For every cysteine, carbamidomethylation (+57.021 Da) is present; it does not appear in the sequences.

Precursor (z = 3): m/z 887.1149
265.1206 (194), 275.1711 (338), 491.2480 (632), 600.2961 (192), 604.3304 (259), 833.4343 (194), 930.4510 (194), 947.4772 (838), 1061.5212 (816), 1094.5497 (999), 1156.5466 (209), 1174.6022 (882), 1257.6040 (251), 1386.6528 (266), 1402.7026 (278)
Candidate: YGIGLAKGDDALVEYFNTQLTDGAK
Conf.: 90%
Precursor error: +1.9 ppm | Matched intensity: 91% | Protein: ABC transporter substrate-binding protein (F6W70_15615, A0A4Y4B383) | Order not fixed by the main ion series: Y1-A11, T18-Q19, T21-D22, G23-K25
Ion assignments:
m/z 275.1711: y3
m/z 491.2480: y5
m/z 604.3304: y6
m/z 833.4343: y8
m/z 930.4510: y9-NH3
m/z 947.4772: y9
m/z 1061.5212: b11
m/z 1094.5497: y10
m/z 1174.6022: b12
m/z 1257.6040: y11
m/z 1386.6528: y12
m/z 1402.7026: b14

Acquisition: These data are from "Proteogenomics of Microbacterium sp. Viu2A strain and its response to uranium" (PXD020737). Source species: Microbacterium sp. The sample: strain: Viu2A. Proteins were cut into peptides with trypsin. The instrument was Q Exactive HF.